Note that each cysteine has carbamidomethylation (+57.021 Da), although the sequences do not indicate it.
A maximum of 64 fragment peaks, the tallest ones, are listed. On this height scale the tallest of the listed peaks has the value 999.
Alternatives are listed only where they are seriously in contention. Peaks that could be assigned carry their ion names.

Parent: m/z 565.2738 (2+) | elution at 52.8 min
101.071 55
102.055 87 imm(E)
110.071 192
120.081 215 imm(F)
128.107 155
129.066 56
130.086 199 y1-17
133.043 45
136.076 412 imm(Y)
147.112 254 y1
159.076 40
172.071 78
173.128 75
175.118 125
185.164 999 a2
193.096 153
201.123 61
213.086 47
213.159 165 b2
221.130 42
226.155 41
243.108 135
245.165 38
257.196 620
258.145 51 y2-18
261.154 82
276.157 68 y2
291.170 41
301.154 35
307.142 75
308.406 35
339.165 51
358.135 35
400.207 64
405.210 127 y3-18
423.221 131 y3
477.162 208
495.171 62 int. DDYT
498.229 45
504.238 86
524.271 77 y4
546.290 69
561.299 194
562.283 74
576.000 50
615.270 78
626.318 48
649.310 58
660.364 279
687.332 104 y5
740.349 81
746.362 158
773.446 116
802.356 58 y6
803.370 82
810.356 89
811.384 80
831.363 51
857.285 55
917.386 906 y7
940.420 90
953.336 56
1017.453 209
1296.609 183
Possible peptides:
1. LVDDYTFEK	99%
Formula: C52H76N10O18 | Precursor error: -0.8 ppm | Share of listed intensity explained: 45% | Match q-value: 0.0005 | Order taken from the database: L1-V2

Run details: Biological source: Drosophila melanogaster. The sample: strain: w1118; material: sperm from seminal vesicles; time: 7 days old; medium: cornmeal medium. The protease here was trypsin. The instrument in this experiment was Q Exactive.